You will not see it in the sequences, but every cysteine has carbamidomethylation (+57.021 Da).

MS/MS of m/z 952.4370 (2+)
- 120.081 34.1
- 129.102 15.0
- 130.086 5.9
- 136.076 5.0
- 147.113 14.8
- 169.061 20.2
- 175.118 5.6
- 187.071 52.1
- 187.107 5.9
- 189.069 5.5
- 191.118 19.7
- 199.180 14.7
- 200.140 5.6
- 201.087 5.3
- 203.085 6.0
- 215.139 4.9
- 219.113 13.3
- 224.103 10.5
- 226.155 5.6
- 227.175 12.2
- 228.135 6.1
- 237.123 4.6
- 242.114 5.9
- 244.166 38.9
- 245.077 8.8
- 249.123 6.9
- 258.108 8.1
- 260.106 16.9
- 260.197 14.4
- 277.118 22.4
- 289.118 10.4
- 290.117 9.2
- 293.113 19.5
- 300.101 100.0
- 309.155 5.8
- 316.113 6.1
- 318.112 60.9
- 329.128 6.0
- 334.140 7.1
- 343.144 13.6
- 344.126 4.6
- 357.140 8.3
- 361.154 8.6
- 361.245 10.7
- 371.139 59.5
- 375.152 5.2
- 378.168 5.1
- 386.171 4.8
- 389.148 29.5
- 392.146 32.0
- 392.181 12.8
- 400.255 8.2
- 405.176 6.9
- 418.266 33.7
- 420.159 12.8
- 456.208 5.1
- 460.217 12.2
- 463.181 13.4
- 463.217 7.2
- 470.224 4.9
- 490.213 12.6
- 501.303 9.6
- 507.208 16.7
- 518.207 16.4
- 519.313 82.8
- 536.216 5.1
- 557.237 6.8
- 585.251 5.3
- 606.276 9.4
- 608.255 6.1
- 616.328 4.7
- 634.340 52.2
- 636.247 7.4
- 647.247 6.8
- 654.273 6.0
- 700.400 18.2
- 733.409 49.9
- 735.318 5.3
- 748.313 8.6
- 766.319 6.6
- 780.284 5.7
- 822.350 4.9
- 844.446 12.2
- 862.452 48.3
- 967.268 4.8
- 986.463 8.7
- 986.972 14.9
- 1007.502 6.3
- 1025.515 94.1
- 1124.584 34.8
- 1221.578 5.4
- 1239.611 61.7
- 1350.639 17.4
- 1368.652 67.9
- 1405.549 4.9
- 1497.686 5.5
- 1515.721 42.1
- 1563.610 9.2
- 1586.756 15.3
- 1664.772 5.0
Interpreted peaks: 147.11 = y(1) | 260.20 = y(2) | 361.25 = y(3) | 418.27 = y(4) | 519.31 = y(5) | 634.34 = y(6) | 733.41 = y(7) | 862.45 = y(8) | 1025.52 = y(9) | 1124.58 = y(10) | 1239.61 = y(11) | 1368.65 = y(12) | 1515.72 = y(13) | 1586.76 = y(14) | 187.07 = b(2) | 318.11 = b(3) | 389.15 = b(4) | 536.22 = b(5) | 780.28 = b(7) | 129.10 = y(1)-H2O | 130.09 = y(1)-NH3 | 400.26 = y(4)-H2O | 501.30 = y(5)-H2O | 616.33 = y(6)-H2O | 844.45 = y(8)-H2O | 1007.50 = y(9)-H2O | 1350.64 = y(12)-H2O | 169.06 = b(2)-H2O | 300.10 = b(3)-H2O | 371.14 = b(4)-H2O | 518.21 = b(5)-H2O | 647.25 = b(6)-H2O | 290.12 = a(3) | 361.15 = a(4) | 189.07 = GM internal | 191.12 = AF-CO internal | 203.09 = MA internal | 215.14 = TL internal | 219.11 = AF internal | 245.08 = ED internal | 249.12 = FE-CO internal | 260.11 = GMA internal | 277.12 = FE internal | 293.11 = YE internal | 375.15 = DTGT internal | 378.17 = DVY internal | 392.15 = FED internal | 392.18 = VYE internal | 463.18 = AFED internal | 507.21 = EDVY internal | 120.08 = immonium F | 136.08 = immonium Y
Proposed sequence: EGMAFEDVYEVDTGTLK
Assignment confidence: almost certain
Alternative assignments: none found
Modifications: none
Matched intensity: 77%
Source protein: Cyclin-A1 (CCNA1, P78396)
Protein positions: 154-170
Species: Homo sapiens
Neutral mass: 1902.859 Da
Order taken from the database: E1-G2

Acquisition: In terms of species, the sample is from Homo sapiens. The sample: clinical group: histologically normal; time: adult; material: testis; extract: basic reversed-phase peptide fractionation; method: basic reversed-phase fractionation, LTQ Orbitrap Elite; fraction: 01. Proteins were subjected to digestion with trypsin. The method of fragmentation was HCD.